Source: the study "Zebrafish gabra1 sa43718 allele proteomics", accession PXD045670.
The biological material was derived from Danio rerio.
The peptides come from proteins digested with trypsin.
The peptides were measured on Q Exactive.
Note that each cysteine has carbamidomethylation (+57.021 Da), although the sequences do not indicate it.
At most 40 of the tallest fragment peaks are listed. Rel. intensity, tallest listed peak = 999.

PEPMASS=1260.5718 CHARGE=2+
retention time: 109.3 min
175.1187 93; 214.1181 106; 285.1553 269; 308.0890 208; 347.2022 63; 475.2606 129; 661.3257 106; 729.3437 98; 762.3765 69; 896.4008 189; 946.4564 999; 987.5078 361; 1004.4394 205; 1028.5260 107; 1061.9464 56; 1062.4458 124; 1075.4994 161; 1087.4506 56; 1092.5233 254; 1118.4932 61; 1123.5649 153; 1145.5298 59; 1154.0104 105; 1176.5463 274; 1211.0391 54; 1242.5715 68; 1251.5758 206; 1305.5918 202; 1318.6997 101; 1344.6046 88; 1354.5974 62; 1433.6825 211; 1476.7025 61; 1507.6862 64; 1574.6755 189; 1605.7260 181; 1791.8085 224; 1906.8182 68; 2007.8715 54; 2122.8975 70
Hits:
1. VNALDTDGEGDKETEPSTGEQATR (99%)
PTMs: none
Formula: C100H162N30O46
Calculated mass: 2519.1259 Da
Precursor mass error: +1.2 ppm
Annotation:
mz,ion
175.12,y1 +R
347.20,y3 +AT
475.26,y4 +Q
661.33,y6 +GE
762.38,y7 +T
946.46,y9 +PS
1075.50,y10 +E
1176.55,y11 +T
1305.59,y12 +E
1433.68,y13 +K
1605.73,y15 +GD
1791.81,y17 +GE
896.40,y17(2+)
1906.82,y18 +D
2007.87,y19 +T
1004.44,y19(2+)
2122.90,y20 +D
1061.95,y20(2+)
1118.49,y21(2+) +L
1154.01,y22(2+) +A
1211.04,y23(2+) +N
214.12,b2 +VN
285.16,b3 +A
729.34,b7
1087.45,b11
1574.68,b15
1062.45,y20(2+) isotope